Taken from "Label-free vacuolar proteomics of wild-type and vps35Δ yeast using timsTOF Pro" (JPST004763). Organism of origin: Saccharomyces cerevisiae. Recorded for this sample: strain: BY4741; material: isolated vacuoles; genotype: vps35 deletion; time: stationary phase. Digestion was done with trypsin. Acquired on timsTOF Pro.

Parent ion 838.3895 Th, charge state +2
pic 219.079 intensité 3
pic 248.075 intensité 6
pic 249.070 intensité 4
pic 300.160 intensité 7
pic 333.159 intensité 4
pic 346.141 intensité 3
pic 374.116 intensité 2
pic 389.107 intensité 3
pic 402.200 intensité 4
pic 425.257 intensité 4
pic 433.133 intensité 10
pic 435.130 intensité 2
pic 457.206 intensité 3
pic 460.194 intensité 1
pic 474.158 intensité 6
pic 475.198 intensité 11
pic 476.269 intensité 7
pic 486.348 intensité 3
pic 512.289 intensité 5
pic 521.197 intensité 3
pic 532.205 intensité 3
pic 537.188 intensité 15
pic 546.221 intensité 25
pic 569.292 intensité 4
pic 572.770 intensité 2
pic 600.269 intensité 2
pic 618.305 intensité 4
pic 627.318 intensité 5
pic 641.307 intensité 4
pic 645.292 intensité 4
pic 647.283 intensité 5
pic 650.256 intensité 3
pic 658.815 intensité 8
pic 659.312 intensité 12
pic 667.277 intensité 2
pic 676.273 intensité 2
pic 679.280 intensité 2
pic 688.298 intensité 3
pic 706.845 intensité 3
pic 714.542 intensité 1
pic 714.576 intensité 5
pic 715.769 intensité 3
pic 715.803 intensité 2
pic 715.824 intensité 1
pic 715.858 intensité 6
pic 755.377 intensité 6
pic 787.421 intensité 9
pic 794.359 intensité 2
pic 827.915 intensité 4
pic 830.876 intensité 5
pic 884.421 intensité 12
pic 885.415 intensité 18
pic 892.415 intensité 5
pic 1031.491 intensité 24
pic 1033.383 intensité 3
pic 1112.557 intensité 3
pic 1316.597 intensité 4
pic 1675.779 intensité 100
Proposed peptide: DMIDAVFEQDSHLR (0.99)
PTMs: none
Calculated monoisotopic mass: 1674.7672 Da
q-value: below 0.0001
Protein's organism: Saccharomyces cerevisiae
Order not shown by the fragments: D1-I3, D4-A5, H12-R14
Matched peaks:
- prec, 1675.779
- b5, 546.221
- y8, 1031.491
- y7, 884.421
- y11^2+, 658.815
- y6, 755.377
- y5, 627.318
- y4, 512.289
- y11, 1316.597
- y3, 425.257
- b6, 645.292
- a2, 219.079
- y12-NH3^2+, 706.845
- y9-H2O, 1112.557